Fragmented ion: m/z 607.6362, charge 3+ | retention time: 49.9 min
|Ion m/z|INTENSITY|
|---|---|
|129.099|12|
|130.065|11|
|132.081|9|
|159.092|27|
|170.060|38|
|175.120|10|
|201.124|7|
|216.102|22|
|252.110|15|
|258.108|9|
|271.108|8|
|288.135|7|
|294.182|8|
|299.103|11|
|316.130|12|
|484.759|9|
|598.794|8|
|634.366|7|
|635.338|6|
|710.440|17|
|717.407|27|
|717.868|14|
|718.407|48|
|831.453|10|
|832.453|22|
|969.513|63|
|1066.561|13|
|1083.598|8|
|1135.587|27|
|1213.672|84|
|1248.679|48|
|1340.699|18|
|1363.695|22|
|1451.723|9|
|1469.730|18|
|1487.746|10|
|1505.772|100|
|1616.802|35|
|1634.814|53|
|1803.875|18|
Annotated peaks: {"y2": 294.182, "y9": 1135.587, "y10": 1248.679, "y11": 1363.695, "y12^2": 717.868, "y13": 1505.772, "y14": 1634.814, "b2": 316.130, "y14-H2O": 1616.802, "a2": 288.135, "AAD internal": 258.108, "W immonium": 159.092}
Call: WEAADLGNEERKQKF
Conf.: firm
Next best: -
Modified residues: none; Elemental formula: C80H121N23O26; Theoretical neutral mass: 1819.8853 Da; Mass error: +0.8 ppm; Backbone bonds with an ion: 7 of 14; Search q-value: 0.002; Protein's organism: Homo sapiens; Observed mass: 1819.887 Da; Residues whose order the peaks leave open: G7-Q13, K14-F15

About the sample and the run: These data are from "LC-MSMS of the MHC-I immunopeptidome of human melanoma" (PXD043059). The analysed material came from Homo sapiens. Sample details: extract: MHC class I immunoprecipitated peptides. No protease digestion was performed before the peptides were measured. Run on orbitrap.